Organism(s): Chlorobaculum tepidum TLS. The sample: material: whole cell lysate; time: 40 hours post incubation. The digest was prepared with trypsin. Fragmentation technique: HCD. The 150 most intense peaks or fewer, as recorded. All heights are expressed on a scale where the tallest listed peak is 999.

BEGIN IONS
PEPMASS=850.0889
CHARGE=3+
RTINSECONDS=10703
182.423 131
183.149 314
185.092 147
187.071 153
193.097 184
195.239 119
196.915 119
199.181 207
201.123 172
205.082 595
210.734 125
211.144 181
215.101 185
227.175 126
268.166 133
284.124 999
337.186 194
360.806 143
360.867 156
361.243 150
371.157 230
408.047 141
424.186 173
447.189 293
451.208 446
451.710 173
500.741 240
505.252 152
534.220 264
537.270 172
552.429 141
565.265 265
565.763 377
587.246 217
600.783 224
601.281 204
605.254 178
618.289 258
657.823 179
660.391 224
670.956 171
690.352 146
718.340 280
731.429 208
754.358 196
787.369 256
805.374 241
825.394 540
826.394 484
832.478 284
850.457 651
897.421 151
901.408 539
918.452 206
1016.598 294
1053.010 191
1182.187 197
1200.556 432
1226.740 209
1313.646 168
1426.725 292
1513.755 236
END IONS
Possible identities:
- M(+15.99)KLDNPADVEALLSPADYSALIGE (0.90)
Calculated mass: 2547.2414 Da
Cleavages seen: 9 of 23
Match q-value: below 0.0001
Species: Chlorobaculum tepidum
Observed mass: 2547.245 Da
Residues whose order the peaks leave open: M1-N5, P6-D8, P15-I22, G23-E24
Peak labels:
205.08,y2
618.29,b5
901.41,b8
451.21,b8++
500.74,b9++
565.27,b10++
1200.56,b11
600.78,b11++
1313.65,b12
1426.73,b13
1513.76,b14
187.07,y2-H2O
284.12,internal PAD
371.16,internal SPAD
447.19,internal PADY
534.22,internal PADYS
605.25,internal PADYSA
451.71,b8++ 13C
601.28,b11++ 13C